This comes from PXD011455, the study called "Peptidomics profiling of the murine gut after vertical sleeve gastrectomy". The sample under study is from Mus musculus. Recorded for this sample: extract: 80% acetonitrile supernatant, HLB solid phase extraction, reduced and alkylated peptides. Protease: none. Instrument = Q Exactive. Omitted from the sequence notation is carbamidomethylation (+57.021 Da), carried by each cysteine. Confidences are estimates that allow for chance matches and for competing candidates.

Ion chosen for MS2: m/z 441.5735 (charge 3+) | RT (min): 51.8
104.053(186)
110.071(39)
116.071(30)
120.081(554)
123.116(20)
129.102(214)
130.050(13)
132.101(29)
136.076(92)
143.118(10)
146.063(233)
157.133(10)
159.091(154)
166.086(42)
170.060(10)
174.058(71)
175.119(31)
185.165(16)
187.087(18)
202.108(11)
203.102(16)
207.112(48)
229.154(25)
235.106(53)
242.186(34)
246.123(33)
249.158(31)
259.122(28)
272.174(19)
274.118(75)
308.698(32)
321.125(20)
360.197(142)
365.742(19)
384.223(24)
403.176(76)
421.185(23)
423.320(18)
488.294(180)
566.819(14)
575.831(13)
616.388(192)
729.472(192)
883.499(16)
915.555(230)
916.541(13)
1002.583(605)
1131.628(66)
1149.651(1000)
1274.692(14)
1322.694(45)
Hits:
#1 [Acetyl]-MFSWLKKGGAR (high)
Chemical formula: C61H95N17O14S; Monoisotopic mass: 1321.6965 Da; Explained intensity: 83%; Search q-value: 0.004; Stretches of unproven order: G8-A10
Interpreted peaks: 175.12 = y1, 360.20 = y4, 488.29 = y5, 616.39 = y6, 308.70 = y6(2+), 729.47 = y7, 915.56 = y8, 1002.58 = y9, 1149.65 = y10, 174.06 = b1, 321.13 = b2, 566.82 = y10-NH3(2+), 146.06 = a1, 1322.69 = p, 207.11 = FS-CO internal, 235.11 = FS internal, 242.19 = LK internal, 246.12 = SW-CO internal, 274.12 = SW internal, 403.18 = FSW-H2O internal, 421.19 = FSW internal, 104.05 = imm. M, 120.08 = imm. F, 159.09 = imm. W